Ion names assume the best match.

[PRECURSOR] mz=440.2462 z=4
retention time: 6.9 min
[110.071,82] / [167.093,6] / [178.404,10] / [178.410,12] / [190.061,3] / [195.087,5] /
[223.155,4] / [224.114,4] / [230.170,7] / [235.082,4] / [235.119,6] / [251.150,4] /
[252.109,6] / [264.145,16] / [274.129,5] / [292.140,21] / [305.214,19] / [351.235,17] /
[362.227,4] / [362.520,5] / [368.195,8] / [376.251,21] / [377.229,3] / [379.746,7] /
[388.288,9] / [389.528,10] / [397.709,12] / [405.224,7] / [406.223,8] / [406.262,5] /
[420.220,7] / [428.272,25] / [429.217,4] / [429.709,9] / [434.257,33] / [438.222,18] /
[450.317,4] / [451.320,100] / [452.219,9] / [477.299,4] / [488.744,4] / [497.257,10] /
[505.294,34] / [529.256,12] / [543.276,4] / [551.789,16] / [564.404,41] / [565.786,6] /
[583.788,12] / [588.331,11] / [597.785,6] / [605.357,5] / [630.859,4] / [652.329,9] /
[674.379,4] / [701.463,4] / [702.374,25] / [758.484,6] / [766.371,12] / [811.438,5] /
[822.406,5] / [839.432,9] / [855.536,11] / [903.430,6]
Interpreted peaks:
mz,ion
451.320,y1+
564.404,y2+
701.463,y3+
351.235,y3++
758.484,y4+
379.746,y4++
855.536,y5+
428.272,y5++
434.257,b1+
505.294,b2+
652.329,b3+
766.371,b4+
903.430,b5+
452.219,b5++
529.256,b7++
597.785,b8++
588.331,b3-CH4SO+
702.374,b4-CH4SO+
839.432,b5-CH4SO+
406.262,a1+
477.299,a2+
167.093,int. GH-CO
195.087,int. GH
223.155,int. HL-CO
224.114,int. NH-CO
235.119,int. HP
251.150,int. HL
252.109,int. NH
292.140,int. HPG
405.224,int. PGHL
110.071,immonium H
305.214,tag ion
Sequence: (+304.21)-EAM(+15.99)NHPGHLK(+304.21)
Reliability: very high
Elemental formula: C64[13C]14H126N18[15N]4O21S
Theoretical neutral mass: 1756.9540 Da
Explained intensity: 68%
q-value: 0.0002
Source protein: Dihydrofolate reductase (DHFR, P00374)
Species: Homo sapiens
Order not shown by the fragments: none

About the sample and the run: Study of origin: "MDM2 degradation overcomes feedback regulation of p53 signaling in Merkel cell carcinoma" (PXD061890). The origin of the sample is Homo sapiens. The protein sample was treated with trypsin for digestion. Spectra from Orbitrap Fusion Lumos, fragmentation method HCD.